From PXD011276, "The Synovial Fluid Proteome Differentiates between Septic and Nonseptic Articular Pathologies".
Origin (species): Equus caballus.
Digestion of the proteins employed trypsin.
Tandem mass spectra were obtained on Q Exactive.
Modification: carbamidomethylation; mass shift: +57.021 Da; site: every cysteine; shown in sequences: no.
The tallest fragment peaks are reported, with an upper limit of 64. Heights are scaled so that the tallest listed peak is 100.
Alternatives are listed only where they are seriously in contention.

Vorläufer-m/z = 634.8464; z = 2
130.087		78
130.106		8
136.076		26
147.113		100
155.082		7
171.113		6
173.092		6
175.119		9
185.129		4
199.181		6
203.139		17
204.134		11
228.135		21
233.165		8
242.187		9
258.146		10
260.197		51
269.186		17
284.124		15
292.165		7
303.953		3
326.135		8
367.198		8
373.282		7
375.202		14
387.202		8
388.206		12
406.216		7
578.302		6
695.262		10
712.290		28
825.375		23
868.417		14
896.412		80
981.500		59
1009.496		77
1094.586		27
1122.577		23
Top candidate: DN[Ammonia-loss]LDRDIALLK
Posterior probability: 70%
Next best: something else, 30%
Peak identities:
147.11,y1
896.41,b8
130.09,y1-NH3
1009.50,b9
981.50,a9
260.20,y2
712.29,b6
1094.59,a10
825.38,b7
1122.58,b10
868.42,a8
695.26,b6-NH3
242.19,y2-H2O
326.14,b3
373.28,y3
185.13,internal IA